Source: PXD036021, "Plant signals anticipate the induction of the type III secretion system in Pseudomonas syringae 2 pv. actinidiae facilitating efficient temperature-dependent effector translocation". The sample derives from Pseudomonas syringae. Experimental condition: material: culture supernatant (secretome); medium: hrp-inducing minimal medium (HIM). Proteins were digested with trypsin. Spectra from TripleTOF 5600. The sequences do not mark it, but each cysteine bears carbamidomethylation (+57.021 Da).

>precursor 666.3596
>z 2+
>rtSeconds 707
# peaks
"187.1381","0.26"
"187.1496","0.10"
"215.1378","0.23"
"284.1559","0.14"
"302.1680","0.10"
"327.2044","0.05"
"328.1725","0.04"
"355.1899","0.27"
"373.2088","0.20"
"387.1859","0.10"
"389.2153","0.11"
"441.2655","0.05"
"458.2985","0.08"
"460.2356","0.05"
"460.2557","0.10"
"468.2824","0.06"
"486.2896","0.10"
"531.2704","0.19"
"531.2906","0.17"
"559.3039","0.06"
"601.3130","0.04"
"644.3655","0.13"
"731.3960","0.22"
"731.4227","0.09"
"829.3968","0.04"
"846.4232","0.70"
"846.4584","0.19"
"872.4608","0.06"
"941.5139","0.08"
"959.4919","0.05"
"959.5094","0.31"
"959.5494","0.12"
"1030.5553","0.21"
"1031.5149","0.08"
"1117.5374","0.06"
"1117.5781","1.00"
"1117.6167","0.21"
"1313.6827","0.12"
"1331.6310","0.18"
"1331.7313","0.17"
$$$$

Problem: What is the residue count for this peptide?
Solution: 14 residues long.

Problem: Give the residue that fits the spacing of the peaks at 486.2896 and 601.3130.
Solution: The interval measures 115.0234 and matches aspartate (D), residue mass 115.0269.

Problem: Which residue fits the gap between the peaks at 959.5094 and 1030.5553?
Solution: The interval measures 71.0459 and matches alanine (A), residue mass 71.0371.

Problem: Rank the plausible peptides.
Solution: TLSAIDSLAANGAK
How sure: 99%

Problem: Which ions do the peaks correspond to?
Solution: 215.1378 b2 | 284.1559 b3-H2O | 302.1680 b3 | 355.1899 b4-H2O | 373.2088 b4 | 387.1859 int(SAID) | 389.2153 y4 | 460.2557 y5 | 468.2824 b5-H2O | 486.2896 b5 | 531.2906 y6 | 559.3039 y12^2+ | 601.3130 b6 | 644.3655 y7 | 731.3960 y8 | 829.3968 y9-NH3 | 846.4232 y9 | 872.4608 b9 | 941.5139 y10-H2O | 959.5094 y10 | 1030.5553 y11 | 1117.5781 y12

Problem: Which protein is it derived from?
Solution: L-arabinose-binding periplasmic protein (YA0595_13355, A0AAW4DWT1), residues 75 to 88 (other genes whose proteins hold it: 5).

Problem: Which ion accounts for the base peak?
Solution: The signal at m/z 1117.5781 is annotated y12: the last 12 residues (SAIDSLAANGAK), charge 1+.

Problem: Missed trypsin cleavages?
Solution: It has none.

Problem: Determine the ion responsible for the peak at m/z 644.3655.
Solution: What appears at m/z 644.3655 is y7, namely the last 7 residues (LAANGAK), charge 1+.